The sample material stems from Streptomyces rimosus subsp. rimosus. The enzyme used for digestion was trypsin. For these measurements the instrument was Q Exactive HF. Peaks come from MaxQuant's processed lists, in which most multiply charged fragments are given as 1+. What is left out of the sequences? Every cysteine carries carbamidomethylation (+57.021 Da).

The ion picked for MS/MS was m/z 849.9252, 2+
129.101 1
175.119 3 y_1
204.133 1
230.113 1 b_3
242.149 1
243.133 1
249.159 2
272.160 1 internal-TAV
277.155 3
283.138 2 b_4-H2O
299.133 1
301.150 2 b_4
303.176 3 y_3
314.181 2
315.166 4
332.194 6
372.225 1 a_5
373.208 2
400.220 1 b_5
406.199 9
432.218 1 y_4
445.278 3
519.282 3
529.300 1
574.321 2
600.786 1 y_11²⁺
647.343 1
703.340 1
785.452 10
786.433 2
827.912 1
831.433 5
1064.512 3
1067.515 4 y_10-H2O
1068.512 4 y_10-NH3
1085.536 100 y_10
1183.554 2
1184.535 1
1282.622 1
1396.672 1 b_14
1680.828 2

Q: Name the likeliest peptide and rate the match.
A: GATAVVDPAAEREEAGR
Certainty: confident
Other contenders: n/a

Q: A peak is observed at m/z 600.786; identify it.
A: m/z 600.786, ion y_11²⁺, the last 11 residues (DPAAEREEAGR), charge 2+.

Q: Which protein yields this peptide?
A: D,D-heptose 1,7-bisphosphate phosphatase (gmhB, A0ABY3YW08), residues 13 to 29.

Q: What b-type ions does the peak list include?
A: b3, b4, b5 and b14.